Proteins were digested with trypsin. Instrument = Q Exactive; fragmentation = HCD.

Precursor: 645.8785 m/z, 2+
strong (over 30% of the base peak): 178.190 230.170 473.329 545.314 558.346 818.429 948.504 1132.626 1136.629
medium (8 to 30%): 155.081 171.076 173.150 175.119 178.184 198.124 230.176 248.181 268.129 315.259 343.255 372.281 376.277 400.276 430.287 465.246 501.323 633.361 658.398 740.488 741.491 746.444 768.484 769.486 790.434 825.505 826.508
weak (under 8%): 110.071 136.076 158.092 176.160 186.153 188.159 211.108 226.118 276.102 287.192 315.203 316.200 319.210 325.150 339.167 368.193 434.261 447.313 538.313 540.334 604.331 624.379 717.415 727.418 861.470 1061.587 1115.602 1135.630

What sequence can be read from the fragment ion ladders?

Precursor m/z 645.8785 at 2+ works out to 1289.742 Da neutral mass.

For the y series, read from the C-terminus and start from water plus a proton (19.018):
y1 376.277: +357.259 = K(+229.16)
y2 473.329: +97.052 = P
y3 633.361: +160.032 = C(+57.02)
y4 746.444: +113.083 = L/I
y5 861.470: +115.026 = D
y6 948.504: +87.034 = S
From the final y ion to the whole peptide (MH+): 342.25 = L/I with the terminal +229.16

With a proton (1.007) as the starting point, the b ladder from the N-terminus reads:
b1 343.255: +342.248 = L/I with the terminal +229.16
b2 430.287: +87.032 = S
b3 545.314: +115.027 = D
b4 658.398: +113.084 = L/I
b5 818.429: +160.031 = C(+57.02)
MH+ less water exceeds the last b ion by 454.31, corresponding to tentatively K(+229.16) + P, order unknown

The peptide comes out as [TMT6plex]-ISDIC[Carbamidomethyl]PK[TMT6plex], calculated mass 1289.742 Da. The steps do not tell L from I, so the letters chosen there are not shown by the ladders.

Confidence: 0.99
What each peak is: cleaved tag at 230.170 | a1 at 315.259 | b1 at 343.255 | y1 at 376.277 | b2 at 430.287 | y2 at 473.329 | b3 at 545.314 | y3 at 633.361 | b4 at 658.398 | y4 at 746.444 | a5 at 790.434 | b5 at 818.429 | y5 at 861.470 | y6 at 948.504